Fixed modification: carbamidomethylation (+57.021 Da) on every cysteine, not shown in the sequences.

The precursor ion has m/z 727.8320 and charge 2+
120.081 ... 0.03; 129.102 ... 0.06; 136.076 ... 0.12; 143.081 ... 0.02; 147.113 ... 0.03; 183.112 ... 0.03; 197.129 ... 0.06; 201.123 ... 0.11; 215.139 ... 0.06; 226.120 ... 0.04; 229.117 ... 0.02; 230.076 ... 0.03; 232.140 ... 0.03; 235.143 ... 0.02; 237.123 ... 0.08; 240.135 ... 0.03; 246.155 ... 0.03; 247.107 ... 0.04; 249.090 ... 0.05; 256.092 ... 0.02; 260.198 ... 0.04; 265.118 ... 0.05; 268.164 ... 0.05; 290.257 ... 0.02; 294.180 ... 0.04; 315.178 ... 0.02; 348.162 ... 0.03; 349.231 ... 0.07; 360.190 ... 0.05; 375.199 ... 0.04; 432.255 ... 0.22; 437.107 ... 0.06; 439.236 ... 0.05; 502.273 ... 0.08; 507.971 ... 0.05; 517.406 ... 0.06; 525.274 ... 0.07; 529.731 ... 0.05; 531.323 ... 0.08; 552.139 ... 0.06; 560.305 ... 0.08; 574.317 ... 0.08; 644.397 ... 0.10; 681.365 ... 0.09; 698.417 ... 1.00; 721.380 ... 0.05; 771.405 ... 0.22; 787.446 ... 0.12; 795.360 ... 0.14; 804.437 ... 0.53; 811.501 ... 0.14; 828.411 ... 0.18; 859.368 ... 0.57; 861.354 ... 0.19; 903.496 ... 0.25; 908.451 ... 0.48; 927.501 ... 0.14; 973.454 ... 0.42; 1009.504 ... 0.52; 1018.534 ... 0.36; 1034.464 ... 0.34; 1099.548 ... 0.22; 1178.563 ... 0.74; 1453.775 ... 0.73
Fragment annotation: 232.140 is y_2, 432.255 is y_4, 531.323 is y_5, 644.397 is y_6, 804.437 is y_7, 903.496 is y_8, 1018.534 is y_9, 1178.563 is y_10, 437.107 is b_3, 552.139 is b_4, 249.090 is a_2
Call: M[Oxidation]ECDVCLVSIGR
Conf.: probable
Not ruled out: n/a
Modifications: oxidation on M1
Formula: C57H99N17O21S3
Error: +9.0 ppm
Explained intensity: 25%
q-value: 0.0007
Protein's organism: Chlamydomonas reinhardtii
Measured neutral mass: 1453.649 Da
Order not shown by the fragments: M1-E2, S9-I10, G11-R12

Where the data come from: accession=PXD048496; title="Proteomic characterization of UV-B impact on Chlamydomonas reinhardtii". Taxon: Chlamydomonas reinhardtii. Sample conditions: material: cells, membrane-enriched pellet; treatment: control (UV-B blocked); time: 16 h; medium: High Salt Medium. Digestion of the proteins employed trypsin. Instrument of acquisition: Q Exactive HF.